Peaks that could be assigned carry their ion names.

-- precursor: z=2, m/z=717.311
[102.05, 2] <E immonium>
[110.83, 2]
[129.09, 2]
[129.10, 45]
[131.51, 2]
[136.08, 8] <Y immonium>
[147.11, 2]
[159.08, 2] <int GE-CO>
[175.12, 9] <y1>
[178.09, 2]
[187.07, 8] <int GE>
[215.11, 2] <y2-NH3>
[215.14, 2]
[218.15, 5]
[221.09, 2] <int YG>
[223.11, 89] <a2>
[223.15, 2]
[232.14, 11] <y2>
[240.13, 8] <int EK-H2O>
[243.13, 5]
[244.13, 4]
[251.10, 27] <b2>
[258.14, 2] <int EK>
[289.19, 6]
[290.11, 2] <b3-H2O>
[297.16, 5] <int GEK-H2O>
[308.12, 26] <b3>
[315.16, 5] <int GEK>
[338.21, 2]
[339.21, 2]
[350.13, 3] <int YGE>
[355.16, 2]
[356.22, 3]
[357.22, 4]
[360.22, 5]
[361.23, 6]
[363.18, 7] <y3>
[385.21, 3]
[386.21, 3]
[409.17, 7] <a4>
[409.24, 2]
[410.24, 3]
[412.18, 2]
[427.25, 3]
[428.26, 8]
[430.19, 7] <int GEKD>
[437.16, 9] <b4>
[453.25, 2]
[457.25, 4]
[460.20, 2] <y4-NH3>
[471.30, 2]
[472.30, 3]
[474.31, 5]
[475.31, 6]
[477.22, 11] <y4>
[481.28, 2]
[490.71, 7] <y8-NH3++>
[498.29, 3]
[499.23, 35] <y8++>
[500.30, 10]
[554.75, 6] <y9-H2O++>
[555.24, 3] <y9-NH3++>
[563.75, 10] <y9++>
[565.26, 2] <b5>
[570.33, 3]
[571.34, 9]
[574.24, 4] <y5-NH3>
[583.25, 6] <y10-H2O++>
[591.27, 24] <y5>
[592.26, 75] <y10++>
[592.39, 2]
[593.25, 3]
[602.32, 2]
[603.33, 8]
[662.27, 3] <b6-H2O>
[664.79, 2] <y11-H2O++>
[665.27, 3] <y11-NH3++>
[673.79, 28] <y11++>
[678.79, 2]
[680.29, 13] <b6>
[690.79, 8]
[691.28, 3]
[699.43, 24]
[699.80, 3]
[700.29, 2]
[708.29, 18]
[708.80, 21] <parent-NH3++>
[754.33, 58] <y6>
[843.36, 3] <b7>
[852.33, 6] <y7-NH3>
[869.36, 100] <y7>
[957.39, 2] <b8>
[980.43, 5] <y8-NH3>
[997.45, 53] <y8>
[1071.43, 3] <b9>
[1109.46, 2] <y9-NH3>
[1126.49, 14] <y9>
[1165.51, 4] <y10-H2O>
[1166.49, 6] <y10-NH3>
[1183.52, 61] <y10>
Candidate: SYGEKDYNNMGR (0.99)
Share of listed intensity explained: 76%; Precursor neutral mass: 1432.607 Da

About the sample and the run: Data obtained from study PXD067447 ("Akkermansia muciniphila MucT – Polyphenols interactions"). The sample was sourced from Akkermansia muciniphila ATCC BAA-835. Sample details: strain: MucT (ATCC BAA-835); material: cells; medium: basal medium; treatment: vehicle control; time: 12 h. The digest was prepared with trypsin. Mass spectrometer Orbitrap Exploris 480, fragmentation HCD.